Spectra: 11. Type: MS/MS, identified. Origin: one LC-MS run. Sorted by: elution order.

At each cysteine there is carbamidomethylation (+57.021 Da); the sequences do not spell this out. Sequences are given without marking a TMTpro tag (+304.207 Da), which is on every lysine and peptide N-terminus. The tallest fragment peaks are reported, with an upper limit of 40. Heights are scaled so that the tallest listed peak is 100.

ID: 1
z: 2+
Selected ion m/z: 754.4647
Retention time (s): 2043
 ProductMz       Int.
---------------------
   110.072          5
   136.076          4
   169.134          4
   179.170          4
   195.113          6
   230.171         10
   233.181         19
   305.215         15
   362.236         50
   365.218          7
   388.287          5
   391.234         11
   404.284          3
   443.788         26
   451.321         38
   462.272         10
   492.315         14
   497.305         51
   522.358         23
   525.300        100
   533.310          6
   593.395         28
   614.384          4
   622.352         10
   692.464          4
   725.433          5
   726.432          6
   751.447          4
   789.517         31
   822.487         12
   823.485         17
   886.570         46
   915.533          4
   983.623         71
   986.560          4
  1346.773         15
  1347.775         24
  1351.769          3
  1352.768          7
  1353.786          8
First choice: GYPPPVAAK (prob. 0.99)
Molecular formula: C59[13C]14H116N12[15N]4O17
Theoretical neutral mass: 1506.9055 Da
Intensity explained: 78%
Bond coverage: 8 of 8
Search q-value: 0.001
Protein: Tight junction protein 2 (TJP2, Q9UDY2)
Location: 1034-1042
Ions assigned: 136.076 imm(Y); 195.113 int. PP; 305.215 cleaved tag; 362.236 b1+; 365.218 int. PPVA; 391.234 int. PPPV; 443.788 y6++; 451.321 y1+; 462.272 int. PPPVA; 492.315 y7++; 497.305 a2+; 522.358 y2+; 525.300 b2+; 533.310 int. PPPVAA; 593.395 y3+; 622.352 b3+; 692.464 y4+; 789.517 y5+; 886.570 y6+; 915.533 b6+; 983.623 y7+; 986.560 b7+

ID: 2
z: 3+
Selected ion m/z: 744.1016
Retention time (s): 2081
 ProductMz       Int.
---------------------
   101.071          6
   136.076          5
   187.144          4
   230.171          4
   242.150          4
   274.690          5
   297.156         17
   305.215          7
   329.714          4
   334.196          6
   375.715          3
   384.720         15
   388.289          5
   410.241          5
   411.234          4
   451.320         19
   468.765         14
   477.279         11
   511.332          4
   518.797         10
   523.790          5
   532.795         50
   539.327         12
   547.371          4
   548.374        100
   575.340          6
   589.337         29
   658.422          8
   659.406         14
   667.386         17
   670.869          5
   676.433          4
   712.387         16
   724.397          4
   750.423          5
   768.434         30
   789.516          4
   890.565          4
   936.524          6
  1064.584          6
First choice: PHQTPAQLYTLQPK (prob. 0.99)
Molecular formula: C90[13C]14H166N22[15N]4O27
Theoretical neutral mass: 2229.2767 Da
Intensity explained: 89%
Bond coverage: 11 of 13
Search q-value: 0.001
Protein: Bifunctional purine biosynthesis protein ATIC (ATIC, P31939)
Location: 212-225
Cleavage: one end was not made by the enzyme
Ions assigned: 101.071 imm(Q); 136.076 imm(Y); 242.150 int. QL; 274.690 y2++; 297.156 int. PAQ; 305.215 cleaved tag; 334.196 b3++; 375.715 b4-H2O++; 384.720 b4++; 410.241 int. PAQL; 451.320 y1+; 468.765 b6++; 511.332 a2+; 523.790 b7-H2O++; 532.795 b7++; 539.327 b2+; 548.374 y2+; 589.337 b8++; 658.422 y3-H2O+; 659.406 y3-NH3+; 667.386 b3+; 670.869 b9++; 676.433 y3+; 712.387 b10-H2O++; 750.423 b4-H2O+; 768.434 b4+; 789.516 y4+; 890.565 y5+; 936.524 b6+; 1064.584 b7+

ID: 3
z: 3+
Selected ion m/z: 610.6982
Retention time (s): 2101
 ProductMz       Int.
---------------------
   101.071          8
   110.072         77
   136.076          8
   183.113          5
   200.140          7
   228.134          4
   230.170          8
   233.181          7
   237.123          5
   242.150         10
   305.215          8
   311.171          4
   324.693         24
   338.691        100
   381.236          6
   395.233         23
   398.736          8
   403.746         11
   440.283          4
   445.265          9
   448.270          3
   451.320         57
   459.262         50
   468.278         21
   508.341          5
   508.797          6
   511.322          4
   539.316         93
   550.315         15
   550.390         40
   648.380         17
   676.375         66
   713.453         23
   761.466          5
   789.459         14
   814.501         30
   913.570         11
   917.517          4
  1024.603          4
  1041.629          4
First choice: YAHIQVTYVK (prob. 0.99)
Molecular formula: C74[13C]14H138N16[15N]4O21
Theoretical neutral mass: 1829.0697 Da
Intensity explained: 88%
Bond coverage: 9 of 9
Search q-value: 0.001
Protein: Dedicator of cytokinesis protein 11 (DOCK11, Q5JSL3)
Location: 1830-1839
Ions assigned: 101.071 imm(Q); 110.072 imm(H); 136.076 imm(Y); 200.140 int. QV-CO; 228.134 int. QV; 242.150 int. IQ; 305.215 cleaved tag; 338.691 b3++; 395.233 b4++; 440.283 a1+; 451.320 y1+; 459.262 b5++; 468.278 b1+; 508.797 b6++; 511.322 a2+; 539.316 b2+; 550.315 b7-H2O++; 550.390 y2+; 648.380 a3+; 676.375 b3+; 713.453 y3+; 761.466 a4+; 789.459 b4+; 814.501 y4+; 913.570 y5+; 917.517 b5+; 1024.603 y6-NH3+; 1041.629 y6+

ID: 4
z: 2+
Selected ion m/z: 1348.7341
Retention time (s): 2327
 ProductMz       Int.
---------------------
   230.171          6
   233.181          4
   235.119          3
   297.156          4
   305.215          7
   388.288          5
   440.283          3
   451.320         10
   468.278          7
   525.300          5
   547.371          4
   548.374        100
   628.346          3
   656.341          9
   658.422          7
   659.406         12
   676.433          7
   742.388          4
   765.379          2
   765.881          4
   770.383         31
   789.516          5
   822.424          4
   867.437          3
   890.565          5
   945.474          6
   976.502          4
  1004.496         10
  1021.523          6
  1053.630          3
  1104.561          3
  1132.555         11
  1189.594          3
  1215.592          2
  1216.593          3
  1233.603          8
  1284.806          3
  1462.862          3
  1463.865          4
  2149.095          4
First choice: YGMNPHQTPAQLYTLQPK as its M+1 isotope (prob. 0.99)
Molecular formula: C110[13C]14H193N27[15N]4O33S
Theoretical neutral mass: 2694.4449 Da
Intensity explained: 87%
Bond coverage: 15 of 17
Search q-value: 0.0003
Protein: Bifunctional purine biosynthesis protein ATIC (ATIC, P31939)
Location: 208-225
Ions assigned: 235.119 int. PH; 297.156 int. PAQ; 305.215 cleaved tag; 440.283 a1+; 451.320 y1+; 468.278 b1+; 525.300 b2+; 548.374 y2+; 628.346 a3+; 656.341 b3+; 658.422 y3-H2O+; 659.406 y3-NH3+; 676.433 y3+; 742.388 a4+; 765.379 b11++; 765.881 b11++ M+1; 770.383 b4+; 789.516 y4+; 867.437 b5+; 890.565 y5+; 976.502 a6+; 1004.496 b6+; 1053.630 y6+; 1104.561 a7+; 1132.555 b7+; 1215.592 b8-H2O+; 1216.593 b8-H2O+ M+1; 1233.603 b8+; 1462.862 y10+; 1463.865 y10+ M+1

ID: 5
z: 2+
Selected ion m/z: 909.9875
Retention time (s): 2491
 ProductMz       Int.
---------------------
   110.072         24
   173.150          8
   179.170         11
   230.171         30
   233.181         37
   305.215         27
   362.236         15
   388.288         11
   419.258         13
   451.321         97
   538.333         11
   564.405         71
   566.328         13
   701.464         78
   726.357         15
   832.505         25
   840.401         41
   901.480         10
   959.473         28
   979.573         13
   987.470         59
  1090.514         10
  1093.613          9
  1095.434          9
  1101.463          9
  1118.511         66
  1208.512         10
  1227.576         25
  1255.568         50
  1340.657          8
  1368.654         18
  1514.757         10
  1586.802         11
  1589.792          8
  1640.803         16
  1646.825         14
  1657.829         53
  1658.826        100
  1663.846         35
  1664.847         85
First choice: GGFCNFMHLK (prob. 0.99)
Molecular formula: C70[13C]14H129N17[15N]4O19S2
Theoretical neutral mass: 1817.9566 Da
Intensity explained: 61%
Bond coverage: 9 of 9
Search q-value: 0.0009
Protein: Splicing factor U2AF 35 kDa subunit (U2AF1, Q01081)
Location: 166-175
Ions assigned: 110.072 imm(H); 305.215 cleaved tag; 362.236 b1+; 419.258 b2+; 451.321 y1+; 538.333 a3+; 564.405 y2+; 566.328 b3+; 701.464 y3+; 726.357 b4+; 832.505 y4+; 840.401 b5+; 901.480 precursor-NH3++; 959.473 a6+; 979.573 y5+; 987.470 b6+; 1090.514 a7+; 1093.613 y6+; 1118.511 b7+; 1227.576 a8+; 1255.568 b8+; 1340.657 a9+; 1368.654 b9+

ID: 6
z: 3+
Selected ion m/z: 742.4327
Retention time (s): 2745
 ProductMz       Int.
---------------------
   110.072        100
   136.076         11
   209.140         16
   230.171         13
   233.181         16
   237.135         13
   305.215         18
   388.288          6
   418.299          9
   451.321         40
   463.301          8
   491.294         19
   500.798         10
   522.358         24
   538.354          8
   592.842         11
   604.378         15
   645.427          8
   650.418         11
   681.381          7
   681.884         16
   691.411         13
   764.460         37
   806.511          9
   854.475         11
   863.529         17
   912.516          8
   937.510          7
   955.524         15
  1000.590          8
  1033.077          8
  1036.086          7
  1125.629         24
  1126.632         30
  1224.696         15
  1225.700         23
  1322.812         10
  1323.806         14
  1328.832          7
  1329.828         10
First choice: WLSYTLGVHVNQAK as its M+1 isotope (prob. 0.99)
Molecular formula: C91[13C]14H164N22[15N]4O26
Theoretical neutral mass: 2223.2661 Da
Intensity explained: 78%
Bond coverage: 12 of 13
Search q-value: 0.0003
Protein: DNA polymerase delta subunit 3 (POLD3, Q15054)
Location: 25-38
Ions assigned: 110.072 imm(H); 136.076 imm(Y); 209.140 int. VH-CO; 237.135 int. VH; 305.215 cleaved tag; 451.321 y1+; 463.301 a1+; 491.294 b1+; 500.798 y6++; 522.358 y2+; 604.378 b2+; 650.418 y3+; 681.381 b9++; 681.884 b9++ M+1; 691.411 b3+; 764.460 y4+; 854.475 b4+; 863.529 y5+; 937.510 b5-H2O+; 955.524 b5+; 1000.590 y6+; 1125.629 b7+; 1126.632 b7+ M+1; 1224.696 b8+; 1225.700 b8+ M+1

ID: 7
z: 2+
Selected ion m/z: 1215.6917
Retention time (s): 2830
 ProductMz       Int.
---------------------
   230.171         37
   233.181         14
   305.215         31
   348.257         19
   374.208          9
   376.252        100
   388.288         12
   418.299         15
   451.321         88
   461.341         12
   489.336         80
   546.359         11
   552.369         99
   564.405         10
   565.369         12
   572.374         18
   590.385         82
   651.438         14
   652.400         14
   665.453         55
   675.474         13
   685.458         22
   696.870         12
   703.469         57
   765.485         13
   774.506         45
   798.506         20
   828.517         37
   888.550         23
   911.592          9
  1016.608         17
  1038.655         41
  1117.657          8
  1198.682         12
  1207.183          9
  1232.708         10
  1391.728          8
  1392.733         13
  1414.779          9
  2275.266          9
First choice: AITIANQTNCPLYITK as its M+1 isotope (prob. 0.85)
Molecular formula: C96[13C]14H183N23[15N]4O31S
Theoretical neutral mass: 2428.3645 Da
Intensity explained: 79%
Bond coverage: 14 of 15
Protein: Dihydropyrimidinase-related protein 2 (DPYSL2, Q16555)
Location: 239-254
Ions assigned: 305.215 cleaved tag; 348.257 a1+; 374.208 int. PLY; 376.252 b1+; 451.321 y1+; 461.341 a2+; 489.336 b2+; 552.369 y2+; 572.374 b3-H2O+; 590.385 b3+; 665.453 y3+; 675.474 a4+; 685.458 b4-H2O+; 703.469 b4+; 774.506 b5+; 828.517 y4+; 888.550 b6+; 1016.608 b7+; 1038.655 y6+; 1117.657 b8+; 1198.682 y7+; 1391.728 b10+; 1392.733 b10+ M+1

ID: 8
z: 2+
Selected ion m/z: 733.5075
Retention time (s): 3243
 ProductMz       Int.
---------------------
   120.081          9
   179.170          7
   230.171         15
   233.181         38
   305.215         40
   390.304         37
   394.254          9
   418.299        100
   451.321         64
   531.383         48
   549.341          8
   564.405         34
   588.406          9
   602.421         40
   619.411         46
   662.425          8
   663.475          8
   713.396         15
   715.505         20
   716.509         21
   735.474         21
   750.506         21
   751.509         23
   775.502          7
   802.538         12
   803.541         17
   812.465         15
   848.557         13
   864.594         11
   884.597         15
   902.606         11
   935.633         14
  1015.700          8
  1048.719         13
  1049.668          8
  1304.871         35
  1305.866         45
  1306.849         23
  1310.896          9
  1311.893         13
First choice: LIAISVLK as its M+1 isotope (prob. 0.99)
Molecular formula: C57[13C]14H127N11[15N]4O16
Theoretical neutral mass: 1463.9936 Da
Intensity explained: 53%
Bond coverage: 7 of 7
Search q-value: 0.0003
Protein: Dedicator of cytokinesis protein 9 (DOCK9, Q9BZ29)
Location: 1134-1141
Ions assigned: 305.215 cleaved tag; 390.304 a1+; 418.299 b1+; 451.321 y1+; 531.383 b2+; 564.405 y2+; 602.421 b3+; 663.475 y3+; 715.505 b4+; 716.509 b4+ M+1; 750.506 y4+; 751.509 y4+ M+1; 802.538 b5+; 803.541 b5+ M+1

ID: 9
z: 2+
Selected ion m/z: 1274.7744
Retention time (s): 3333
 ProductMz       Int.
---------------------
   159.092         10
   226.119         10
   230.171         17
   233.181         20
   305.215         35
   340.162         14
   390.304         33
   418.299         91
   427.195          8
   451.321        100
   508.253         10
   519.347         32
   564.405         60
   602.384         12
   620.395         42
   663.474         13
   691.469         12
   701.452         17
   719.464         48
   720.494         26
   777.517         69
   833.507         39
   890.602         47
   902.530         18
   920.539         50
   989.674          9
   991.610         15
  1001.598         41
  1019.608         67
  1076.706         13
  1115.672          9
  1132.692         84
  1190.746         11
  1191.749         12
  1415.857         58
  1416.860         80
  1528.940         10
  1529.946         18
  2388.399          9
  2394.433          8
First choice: ITTVNSVLPQNSVLGGVLK as its M+1 isotope (prob. 0.90)
Molecular formula: C102[13C]14H201N25[15N]4O33
Theoretical neutral mass: 2546.5293 Da
Intensity explained: 94%
Bond coverage: 17 of 18
Protein: E3 ubiquitin-protein ligase RNF169 (RNF169, Q8NCN4)
Location: 570-588
Ions assigned: 226.119 int. PQ; 305.215 cleaved tag; 340.162 int. PQN; 390.304 a1+; 418.299 b1+; 427.195 int. PQNS; 451.321 y1+; 519.347 b2+; 564.405 y2+; 602.384 b3-H2O+; 620.395 b3+; 663.474 y3+; 691.469 a4+; 701.452 b4-H2O+; 719.464 b4+; 720.494 y4+; 777.517 y5+; 833.507 b5+; 890.602 y6+; 902.530 b6-H2O+; 920.539 b6+; 989.674 y7+; 991.610 a7+; 1001.598 b7-H2O+; 1019.608 b7+; 1076.706 y8+; 1115.672 b8-NH3+; 1132.692 b8+; 1190.746 y9+; 1191.749 y9+ M+1; 1415.857 y11+; 1416.860 y11+ M+1; 1528.940 y12+; 1529.946 y12+ M+1

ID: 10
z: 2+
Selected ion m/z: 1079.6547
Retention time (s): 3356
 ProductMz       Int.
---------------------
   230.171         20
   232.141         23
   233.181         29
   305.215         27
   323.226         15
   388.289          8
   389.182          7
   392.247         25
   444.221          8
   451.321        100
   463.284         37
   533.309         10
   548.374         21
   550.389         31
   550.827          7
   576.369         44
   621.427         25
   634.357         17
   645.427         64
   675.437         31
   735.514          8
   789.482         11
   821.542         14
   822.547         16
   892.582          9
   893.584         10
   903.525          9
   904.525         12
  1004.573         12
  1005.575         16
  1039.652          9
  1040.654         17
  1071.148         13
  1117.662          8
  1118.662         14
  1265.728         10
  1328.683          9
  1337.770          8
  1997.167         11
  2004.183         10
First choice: SALVNNTIFASLAVK as its M+2 isotope (prob. 0.99)
Molecular formula: C86[13C]14H168N20[15N]4O27
Theoretical neutral mass: 2155.2862 Da
Intensity explained: 64%
Bond coverage: 13 of 14
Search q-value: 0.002
Protein: Endoribonuclease Dicer (DICER1, Q9UPY3)
Location: 1737-1751
Ions assigned: 305.215 cleaved tag; 392.247 b1+; 451.321 y1+; 463.284 b2+; 548.374 a3+; 550.389 y2+; 576.369 b3+; 621.427 y3+; 675.437 b4+; 789.482 b5+; 821.542 y5+; 822.547 y5+ M+1; 892.582 y6+; 893.584 y6+ M+1; 903.525 b6+; 904.525 b6+ M+1; 1004.573 b7+; 1005.575 b7+ M+1; 1039.652 y7+; 1040.654 y7+ M+1; 1117.662 b8+; 1118.662 b8+ M+1

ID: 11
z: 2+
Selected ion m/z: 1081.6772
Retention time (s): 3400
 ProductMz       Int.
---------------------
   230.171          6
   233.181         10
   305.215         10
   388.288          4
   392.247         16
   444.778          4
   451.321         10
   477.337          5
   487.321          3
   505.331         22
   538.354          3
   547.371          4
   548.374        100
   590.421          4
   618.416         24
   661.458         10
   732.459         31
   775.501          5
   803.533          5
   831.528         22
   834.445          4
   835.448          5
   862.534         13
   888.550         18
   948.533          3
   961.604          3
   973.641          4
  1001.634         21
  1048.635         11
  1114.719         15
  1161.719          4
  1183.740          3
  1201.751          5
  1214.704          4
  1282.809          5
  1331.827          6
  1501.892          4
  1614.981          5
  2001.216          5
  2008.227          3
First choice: SLINVGLISVSNLPK (prob. 0.99)
Molecular formula: C86[13C]14H174N20[15N]4O27
Theoretical neutral mass: 2161.3331 Da
Intensity explained: 88%
Bond coverage: 14 of 14
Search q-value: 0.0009
Protein: Acidic leucine-rich nuclear phosphoprotein 32 family member B (ANP32B, Q92688)
Location: 48-62
Cleavage: one end was not made by the enzyme
Ions assigned: 305.215 cleaved tag; 392.247 b1+; 451.321 y1+; 477.337 a2+; 487.321 b2-H2O+; 505.331 b2+; 548.374 y2+; 590.421 a3+; 618.416 b3+; 661.458 y3+; 732.459 b4+; 775.501 y4+; 803.533 a5+; 831.528 b5+; 862.534 y5+; 888.550 b6+; 961.604 y6+; 973.641 a7+; 1001.634 b7+; 1048.635 y7+; 1114.719 b8+; 1161.719 y8+; 1183.740 b9-H2O+; 1201.751 b9+; 1282.809 b10-H2O+; 1331.827 y10+; 1501.892 b12+; 1614.981 b13+

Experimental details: In terms of species, the sample is from Homo sapiens. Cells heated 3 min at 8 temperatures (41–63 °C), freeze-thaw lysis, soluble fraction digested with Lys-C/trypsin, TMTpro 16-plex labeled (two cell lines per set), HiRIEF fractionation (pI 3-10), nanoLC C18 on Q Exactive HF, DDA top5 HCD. Sample details: material: cells; health: childhood B cell precursor acute lymphoblastic leukemia; extract: soluble protein after heat treatment; fraction: 56. Proteolysis: trypsin. Spectra from Q Exactive HF, fragmentation method HCD.